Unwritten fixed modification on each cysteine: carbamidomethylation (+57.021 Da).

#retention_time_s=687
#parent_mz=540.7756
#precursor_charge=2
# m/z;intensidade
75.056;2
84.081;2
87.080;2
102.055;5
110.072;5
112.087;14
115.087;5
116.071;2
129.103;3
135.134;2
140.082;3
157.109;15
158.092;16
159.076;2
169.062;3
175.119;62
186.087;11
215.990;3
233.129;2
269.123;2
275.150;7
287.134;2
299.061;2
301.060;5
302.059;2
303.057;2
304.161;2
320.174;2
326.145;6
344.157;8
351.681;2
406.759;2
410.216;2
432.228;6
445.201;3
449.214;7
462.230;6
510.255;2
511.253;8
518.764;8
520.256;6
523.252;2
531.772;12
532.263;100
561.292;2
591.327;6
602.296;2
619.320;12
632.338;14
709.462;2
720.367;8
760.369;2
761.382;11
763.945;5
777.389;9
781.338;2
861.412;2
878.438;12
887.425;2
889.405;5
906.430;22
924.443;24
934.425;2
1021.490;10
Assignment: RYEAVTGER, 99%
Molecular formula: C45H73N15O16; Matched intensity: 76%; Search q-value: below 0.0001; Protein: Aminoglycoside phosphotransferase (FRAAL4065, Q0RIG2); Protein positions: 244-252; Organism: Frankia alni; Stretches of unproven order: none
Identified fragments:
102.055  immonium E
112.087  immonium R-NH3
157.109  y1-H2O
158.092  y1-NH3
159.076  TG internal
175.119  y1
287.134  y2-NH3
304.161  y2
320.174  b2
344.157  y3-NH3
351.681  b6-H2O++
445.201  y4-NH3
449.214  b3
462.230  y4
520.256  b4
531.772  precursor-H2O++
532.263  precursor-NH3++
561.292  y5
591.327  a5
602.296  b5-NH3
619.320  b5
632.338  y6
720.367  b6
760.369  b7-NH3
761.382  y7
777.389  b7
878.438  a8
889.405  b8-NH3
906.430  b8
924.443  y8

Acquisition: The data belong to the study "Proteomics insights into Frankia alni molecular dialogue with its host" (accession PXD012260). The material is from Frankia alni ACN14a. Sample details: strain: ACN14a. Proteolysis: trypsin. Source instrument: Q Exactive.